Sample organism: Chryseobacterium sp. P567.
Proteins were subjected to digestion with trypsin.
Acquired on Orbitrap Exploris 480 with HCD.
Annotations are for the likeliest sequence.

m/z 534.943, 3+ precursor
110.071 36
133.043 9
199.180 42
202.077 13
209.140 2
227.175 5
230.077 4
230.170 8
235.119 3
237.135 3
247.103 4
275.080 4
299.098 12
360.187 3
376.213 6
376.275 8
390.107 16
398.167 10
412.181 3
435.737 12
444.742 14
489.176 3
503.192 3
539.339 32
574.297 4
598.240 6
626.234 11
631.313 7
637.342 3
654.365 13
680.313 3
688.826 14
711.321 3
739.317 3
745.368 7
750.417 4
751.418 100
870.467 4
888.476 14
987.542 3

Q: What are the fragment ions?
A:
ion	m/z
y1 +K(tmt)	376.275
y2 +Y	539.339
y3 +D	654.365
y4 +P	751.418
y4^2	376.213
y5 +H	888.476
y5^2	444.742
y6 +V	987.542
y7^2 +C(cam)	574.297
y8^2 +N	631.313
y9^2 +D	688.826
y10^2 +I	745.368
b2 +II	227.175
y3-NH3	637.342
y5-H2O	870.467
y5-H2O^2	435.737
y9-NH3^2	680.313
a2	199.180
internal VH-CO	209.140
internal DN	230.077
internal HP	235.119
internal VH	237.135
internal NC(cam)	275.080
internal DNC(cam)	390.107
internal DNC(cam)V	489.176
internal IDNC(cam)	503.192
H immonium	110.071
C(cam) immonium	133.043
cleaved tag	230.170

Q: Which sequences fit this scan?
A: IIDNC(cam)VHPDYK(tmt)
Match confidence: 99%
Other contenders: none found

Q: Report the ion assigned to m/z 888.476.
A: The peak at m/z 888.476 comes from y5, that is, the last 5 residues (HPDYK), charge 1+.